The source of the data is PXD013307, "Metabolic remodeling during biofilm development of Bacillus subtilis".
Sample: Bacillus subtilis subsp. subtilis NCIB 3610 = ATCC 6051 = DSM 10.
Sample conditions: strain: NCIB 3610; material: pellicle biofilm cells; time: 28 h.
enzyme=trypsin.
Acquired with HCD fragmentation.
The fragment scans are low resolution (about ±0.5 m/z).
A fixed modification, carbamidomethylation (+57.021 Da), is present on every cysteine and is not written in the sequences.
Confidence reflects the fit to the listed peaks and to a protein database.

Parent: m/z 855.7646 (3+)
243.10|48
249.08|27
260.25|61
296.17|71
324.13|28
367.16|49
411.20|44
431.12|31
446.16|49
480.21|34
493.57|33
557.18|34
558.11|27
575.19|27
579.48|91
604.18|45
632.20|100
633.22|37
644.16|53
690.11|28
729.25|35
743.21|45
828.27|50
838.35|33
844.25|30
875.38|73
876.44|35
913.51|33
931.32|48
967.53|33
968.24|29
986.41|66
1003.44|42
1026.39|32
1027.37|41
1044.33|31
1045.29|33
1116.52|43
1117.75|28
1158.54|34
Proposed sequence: [Gln->pyro-Glu]-QLAAQHPDSINQYIQGKDEWIK, 99%
PTMs: cyclisation to pyroglutamate on the N-terminus | Chemical formula: C115H173N31O36 | Calculated monoisotopic mass: 2564.2660 Da | Error: +2.3 ppm | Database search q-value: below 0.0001 | Order not fixed by the main ion series: Q1-A3, Q5-H6, G16-K17, I21-K22
Assignments:
260.25 → y(2)
446.16 → y(3)
575.19 → y(4)
690.11 → y(5)
875.38 → y(7)
1003.44 → y(8)
1116.52 → y(9)
967.53 → y(16)^2
296.17 → b(3)
367.16 → b(4)
632.20 → b(6)
729.25 → b(7)
844.25 → b(8)
931.32 → b(9)
1044.33 → b(10)
1158.54 → b(11)
644.16 → b(12)^2
1026.39 → b(10)-H2O
633.22 → b(6) 13C
876.44 → y(7) 13C